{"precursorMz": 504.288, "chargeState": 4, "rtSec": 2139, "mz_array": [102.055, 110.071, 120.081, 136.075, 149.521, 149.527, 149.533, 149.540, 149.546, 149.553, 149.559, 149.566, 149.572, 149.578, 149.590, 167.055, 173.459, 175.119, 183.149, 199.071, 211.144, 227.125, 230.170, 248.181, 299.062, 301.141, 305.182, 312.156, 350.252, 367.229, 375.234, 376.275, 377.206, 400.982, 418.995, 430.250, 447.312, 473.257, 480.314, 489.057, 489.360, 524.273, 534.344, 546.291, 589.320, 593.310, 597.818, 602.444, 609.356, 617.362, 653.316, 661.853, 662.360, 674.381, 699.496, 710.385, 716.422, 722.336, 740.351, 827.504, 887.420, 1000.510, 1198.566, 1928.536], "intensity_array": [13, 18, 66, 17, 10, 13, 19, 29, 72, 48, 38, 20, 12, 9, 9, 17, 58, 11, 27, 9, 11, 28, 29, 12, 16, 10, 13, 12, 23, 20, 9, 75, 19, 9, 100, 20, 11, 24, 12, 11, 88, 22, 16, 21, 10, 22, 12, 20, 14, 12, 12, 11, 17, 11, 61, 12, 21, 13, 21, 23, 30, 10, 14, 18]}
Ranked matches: {"[TMT6plex]-M[Oxidation]FESFIESVPLLK[TMT6plex]": 0.99}
Molecular formula: C89[13C]8H154N16[15N]2O25S
Calculated monoisotopic mass: 2013.1262 Da
Intensity explained: 35%
Bond coverage: 10 of 12
Protein: cAMP-dependent protein kinase type II-alpha regulatory subunit (PRKAR2A, P13861)
Position in protein: 251-263
Organism: Homo sapiens
Precursor neutral mass: 2013.123 Da
Fragment ions: 102.055 imm. E | 120.081 imm. F | 230.170 cleaved tag | 350.252 y(4)(2+) | 376.275 y(1) | 377.206 b(1) | 489.360 y(2) | 524.273 b(2) | 589.320 b(3)-CH4SO | 602.444 y(3) | 653.316 b(3) | 699.496 y(4) | 722.336 b(4)-H2O | 740.351 b(4) | 887.420 b(5) | 1000.510 b(6) | 1198.566 b(8)-H2O

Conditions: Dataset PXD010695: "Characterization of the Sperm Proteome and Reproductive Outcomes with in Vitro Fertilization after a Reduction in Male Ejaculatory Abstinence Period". Source species: Homo sapiens. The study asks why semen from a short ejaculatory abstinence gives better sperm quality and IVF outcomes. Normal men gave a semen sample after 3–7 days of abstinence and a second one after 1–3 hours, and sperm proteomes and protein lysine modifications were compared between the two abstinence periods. Sample details: material: sperm from semen; clinical group: normal. Peptides were produced with trypsin as the protease. Fragmentation by HCD; spectra measured on Orbitrap Fusion.